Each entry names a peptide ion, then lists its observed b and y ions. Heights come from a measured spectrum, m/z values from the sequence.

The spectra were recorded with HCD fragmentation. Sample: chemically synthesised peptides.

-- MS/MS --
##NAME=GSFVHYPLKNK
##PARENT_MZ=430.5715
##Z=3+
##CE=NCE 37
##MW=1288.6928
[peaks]
145.061/250 = b2
147.113/180 = y1
261.156/650 = y2
300.197/80 = y5^2
381.729/10 = y6^2
389.251/390 = y3
450.259/230 = y7^2
502.335/140 = y4
528.257/20 = b5
573.327/20 = y9^2
599.388/1000 = y5
691.320/10 = b6
762.451/390 = y6
899.510/50 = y7

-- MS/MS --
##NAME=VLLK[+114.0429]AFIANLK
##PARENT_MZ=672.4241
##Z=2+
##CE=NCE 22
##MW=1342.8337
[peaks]
147.113/100 = y1
213.160/220 = b2
260.197/70 = y2
326.244/120 = b3
374.240/180 = y3
445.277/240 = y4
509.806/110 = y8^2
558.361/130 = y5
566.348/1000 = y9^2
568.382/300 = b4
622.890/230 = y10^2
639.419/170 = b5
705.429/200 = y6
776.466/450 = y7
786.487/80 = b6
899.571/200 = b7
970.608/120 = b8
1018.604/270 = y8
1084.651/80 = b9
1131.688/250 = y9
1197.735/110 = b10

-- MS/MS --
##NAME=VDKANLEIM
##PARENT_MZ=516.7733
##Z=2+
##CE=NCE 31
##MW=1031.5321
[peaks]
150.058/1000 = y1
215.103/70 = b2
263.142/510 = y2
321.184/20 = b6^2
343.198/20 = b3
385.706/200 = b7^2
414.235/50 = b4
528.278/80 = b5
641.362/240 = b6
770.404/820 = b7
818.444/40 = y7
883.488/240 = b8
933.471/60 = y8

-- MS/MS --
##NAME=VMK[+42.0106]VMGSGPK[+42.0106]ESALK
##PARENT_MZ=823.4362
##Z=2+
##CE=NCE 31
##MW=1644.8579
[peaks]
147.113/40 = y1
231.116/80 = b2
260.197/30 = y2
331.234/20 = y3
401.222/1000 = b3
418.266/130 = y4
500.290/140 = b4
547.309/70 = y5
631.331/10 = b5
708.382/10 = y13^2
717.414/10 = y6
814.467/120 = y7
871.488/210 = y8
958.520/130 = y9
1015.542/530 = y10
1099.564/20 = b10
1146.582/730 = y11
1245.651/320 = y12
1415.756/60 = y13

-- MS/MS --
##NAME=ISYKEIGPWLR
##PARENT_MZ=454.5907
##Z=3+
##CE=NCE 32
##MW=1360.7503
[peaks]
175.119/190 = y1
201.123/110 = b2
286.171/210 = y4^2
288.203/150 = y2
371.224/40 = y6^2
474.282/360 = y3
492.282/30 = b4
499.793/330 = y8^2
571.335/470 = y4
581.324/50 = y9^2
594.327/20 = b10^2
621.324/170 = b5
624.840/160 = y10^2
628.357/1000 = y5
741.441/680 = y6
791.430/60 = b7
870.483/920 = y7
998.578/260 = y8

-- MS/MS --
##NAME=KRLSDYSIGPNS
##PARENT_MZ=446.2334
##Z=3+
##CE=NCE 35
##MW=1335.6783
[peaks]
106.050/1000 = y1
220.093/104 = y2
243.163/13 = b4^2
285.203/52 = b2
300.677/221 = b5^2
317.146/104 = y3
374.167/26 = y4
382.208/130 = b6^2
398.287/26 = b3
425.725/493 = b7^2
482.267/117 = b8^2
485.319/52 = b4
510.777/273 = b9^2
559.304/52 = b10^2
600.346/455 = b5
616.325/39 = b11^2
763.410/156 = b6
850.442/428 = b7
963.526/130 = b8
1020.547/208 = b9

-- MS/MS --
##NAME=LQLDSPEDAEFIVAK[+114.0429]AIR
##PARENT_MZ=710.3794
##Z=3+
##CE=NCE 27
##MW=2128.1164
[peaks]
175.119/170 = y1
242.150/1000 = b2
288.203/140 = y2
336.711/40 = y5^2
355.234/140 = b3
359.240/220 = y3
386.245/120 = y6^2
442.787/70 = y7^2
470.261/80 = b4
516.322/60 = y8^2
557.293/80 = b5
580.843/10 = y9^2
601.378/260 = y4
616.362/10 = y10^2
672.415/560 = y5
771.484/700 = y6
783.388/20 = b7
786.923/440 = y13^2
830.439/220 = y14^2
884.568/270 = y7
887.952/170 = y15^2
898.415/40 = b8
944.494/440 = y16^2
969.452/50 = b9
1008.523/10 = y17^2
1031.636/200 = y8
1098.495/160 = b10
1160.679/90 = y9
1231.716/50 = y10
1245.563/110 = b11
1346.743/30 = y11
1358.647/30 = b12

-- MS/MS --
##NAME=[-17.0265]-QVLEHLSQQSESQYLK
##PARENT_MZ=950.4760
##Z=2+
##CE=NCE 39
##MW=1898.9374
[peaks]
147.113/460 = y1
260.197/340 = y2
324.192/100 = b3
423.260/170 = y3
523.767/40 = b9^2
551.319/40 = y4
590.293/1000 = b5
638.351/100 = y5
703.377/470 = b6
790.409/270 = b7
854.425/30 = y7
918.468/210 = b8
1046.526/220 = b9
1133.559/60 = b10
1262.601/80 = b11

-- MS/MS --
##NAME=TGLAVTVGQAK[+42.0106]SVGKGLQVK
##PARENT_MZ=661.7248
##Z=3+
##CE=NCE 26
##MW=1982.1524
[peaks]
147.113/20 = y1
159.076/40 = b2
272.160/190 = b3
343.198/150 = b4
374.240/10 = y3
442.266/70 = b5
543.314/10 = b6
544.345/10 = y5
578.856/10 = y11^2
642.885/30 = y12^2
671.396/430 = y13^2
720.930/260 = y14^2
729.462/20 = y7
771.454/1000 = y15^2
820.988/550 = y16^2
856.507/540 = y17^2
913.049/70 = y18^2
915.562/20 = y9
941.560/30 = y19^2
1085.668/10 = y10
1156.705/20 = y11
1341.785/20 = y13

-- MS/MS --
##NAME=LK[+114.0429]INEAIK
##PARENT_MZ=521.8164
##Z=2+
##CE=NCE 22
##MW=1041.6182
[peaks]
147.113/250 = y1
260.197/40 = y2
331.234/80 = y3
356.229/360 = b2
392.222/30 = b6^2
465.274/310 = y7^2
469.313/110 = b3
574.320/210 = y5
583.356/30 = b4
687.404/1000 = y6
712.399/60 = b5
783.436/150 = b6
896.520/310 = b7
929.541/110 = y7

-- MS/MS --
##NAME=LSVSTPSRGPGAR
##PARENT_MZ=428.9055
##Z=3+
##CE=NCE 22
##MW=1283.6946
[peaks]
201.123/180 = b2
387.224/10 = b4
399.222/130 = y8^2
449.746/110 = y9^2
493.262/720 = y10^2
542.797/1000 = y11^2
586.313/900 = y12^2